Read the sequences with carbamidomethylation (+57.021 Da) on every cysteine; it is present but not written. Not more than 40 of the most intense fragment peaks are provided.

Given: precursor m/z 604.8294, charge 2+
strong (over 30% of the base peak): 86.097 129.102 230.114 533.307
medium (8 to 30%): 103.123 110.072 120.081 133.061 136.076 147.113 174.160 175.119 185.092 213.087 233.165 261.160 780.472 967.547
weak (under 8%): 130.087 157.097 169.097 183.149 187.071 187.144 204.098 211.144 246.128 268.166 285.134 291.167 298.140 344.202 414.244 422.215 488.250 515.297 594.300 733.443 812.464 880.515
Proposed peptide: GSPSFSTTALLK (90%)
Modified residues: none
Formula: C54H89N13O18
Mass error: -0.5 ppm
Intensity explained: 23%
Bonds covered: 4 of 11
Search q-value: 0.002
Measured neutral mass: 1207.644 Da
Residues the ladder does not order: G1-P3, S6-L11
Assigned peaks: 129.102 -> y1-H2O+ | 86.097 -> immonium L/I | 120.081 -> immonium F | 147.113 -> y1+ | 967.547 -> y9+ | 880.515 -> y8+ | 733.443 -> y7+ | 130.087 -> y1-NH3+

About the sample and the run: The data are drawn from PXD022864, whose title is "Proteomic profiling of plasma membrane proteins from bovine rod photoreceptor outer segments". Species listed for the study: Bos taurus and Mus musculus. Conditions of this sample: material: retina serial section; section number: 3. Proteins were digested with trypsin. Mass spectrometer: Q Exactive HF. Fragmentation method: HCD.